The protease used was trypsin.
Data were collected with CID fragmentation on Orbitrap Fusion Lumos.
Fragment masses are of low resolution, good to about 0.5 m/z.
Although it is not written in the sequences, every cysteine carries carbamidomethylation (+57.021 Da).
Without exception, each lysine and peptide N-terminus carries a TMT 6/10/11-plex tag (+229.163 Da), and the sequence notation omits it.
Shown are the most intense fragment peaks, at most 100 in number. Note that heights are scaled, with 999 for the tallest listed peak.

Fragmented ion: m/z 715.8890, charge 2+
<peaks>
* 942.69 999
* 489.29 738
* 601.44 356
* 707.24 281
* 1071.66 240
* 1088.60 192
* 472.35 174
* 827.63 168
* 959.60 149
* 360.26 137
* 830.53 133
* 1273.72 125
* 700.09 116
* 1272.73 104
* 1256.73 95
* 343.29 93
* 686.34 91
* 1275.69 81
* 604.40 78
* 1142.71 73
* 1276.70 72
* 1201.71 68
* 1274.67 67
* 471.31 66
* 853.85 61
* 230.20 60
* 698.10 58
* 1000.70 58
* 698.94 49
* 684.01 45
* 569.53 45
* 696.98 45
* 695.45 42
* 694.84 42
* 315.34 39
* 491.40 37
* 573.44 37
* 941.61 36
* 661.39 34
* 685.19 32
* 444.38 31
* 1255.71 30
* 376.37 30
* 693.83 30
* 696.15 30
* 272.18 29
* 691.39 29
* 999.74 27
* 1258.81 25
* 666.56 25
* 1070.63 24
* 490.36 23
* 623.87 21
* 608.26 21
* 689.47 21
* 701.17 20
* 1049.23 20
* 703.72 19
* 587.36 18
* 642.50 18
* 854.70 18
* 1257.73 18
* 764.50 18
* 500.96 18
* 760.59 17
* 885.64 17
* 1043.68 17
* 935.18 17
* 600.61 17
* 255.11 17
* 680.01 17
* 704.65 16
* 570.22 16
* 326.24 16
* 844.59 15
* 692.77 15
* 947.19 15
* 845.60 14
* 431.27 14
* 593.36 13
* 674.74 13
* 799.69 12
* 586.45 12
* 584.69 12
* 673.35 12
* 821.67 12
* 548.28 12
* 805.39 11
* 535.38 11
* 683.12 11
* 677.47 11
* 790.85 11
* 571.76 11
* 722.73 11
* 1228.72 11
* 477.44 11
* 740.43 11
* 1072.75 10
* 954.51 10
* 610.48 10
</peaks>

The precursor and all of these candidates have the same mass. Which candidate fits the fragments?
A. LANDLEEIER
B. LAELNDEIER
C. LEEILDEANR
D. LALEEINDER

The answer is C, LEEILDEANR. b and y ion matches: 4 for A, 6 for B, 14 for C and 3 for D.

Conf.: 0.99
Peak annotations: 272.18: y2-NH3, 315.34: a1, 343.29: b1, 360.26: y3, 444.38: a2, 472.35: b2, 489.29: y4, 490.36: y4 iso1, 573.44: a3, 601.44: b3, 604.40: y5, 707.24: precursor-H2O++, 827.63: b5, 830.53: y7, 941.61: y8-H2O, 942.69: b6, 959.60: y8, 1070.63: y9-H2O, 1071.66: b7, 1072.75: b7 iso1, 1088.60: y9, 1142.71: b8, 1256.73: b9, 1257.73: b9 iso1